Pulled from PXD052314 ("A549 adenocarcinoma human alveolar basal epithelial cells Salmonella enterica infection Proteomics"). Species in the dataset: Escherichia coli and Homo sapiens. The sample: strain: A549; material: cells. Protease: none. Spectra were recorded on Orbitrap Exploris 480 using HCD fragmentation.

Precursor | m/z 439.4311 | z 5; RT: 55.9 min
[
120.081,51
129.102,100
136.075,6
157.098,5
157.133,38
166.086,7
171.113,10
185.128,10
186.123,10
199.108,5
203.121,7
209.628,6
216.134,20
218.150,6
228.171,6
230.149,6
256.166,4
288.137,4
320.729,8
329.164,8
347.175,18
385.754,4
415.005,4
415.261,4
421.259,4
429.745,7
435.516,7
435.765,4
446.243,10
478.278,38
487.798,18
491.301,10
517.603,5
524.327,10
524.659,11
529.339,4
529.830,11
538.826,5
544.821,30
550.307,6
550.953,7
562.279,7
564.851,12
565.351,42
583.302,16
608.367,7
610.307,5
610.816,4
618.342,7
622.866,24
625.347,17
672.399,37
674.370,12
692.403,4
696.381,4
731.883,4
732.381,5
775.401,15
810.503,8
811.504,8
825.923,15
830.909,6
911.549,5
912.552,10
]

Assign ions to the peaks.
immonium F	120.081
immonium Y	136.075
y1	166.086
b2-NH3	199.108
b2	216.134
b3-H2O	329.164
b3	347.175
y3	421.259
b4	446.243
y4	478.278
y14 3+	550.953
y15 3+	583.302
y5	625.347
y11 2+	674.370
y6	696.381
y12 2+	731.883
y12 2+ 13C	732.381
y13 2+	775.401
y14 2+	825.923

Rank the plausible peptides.
SKMVPTSDKGRFYAFGRVF
Confidence: firm

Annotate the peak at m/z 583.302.
Assignment for m/z 583.302: y15 3+, i.e. the last 15 residues (PTSDKGRFYAFGRVF), charge 3+.

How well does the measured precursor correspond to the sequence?
The mass error is -0.4 ppm, as the calculated m/z is 439.4313.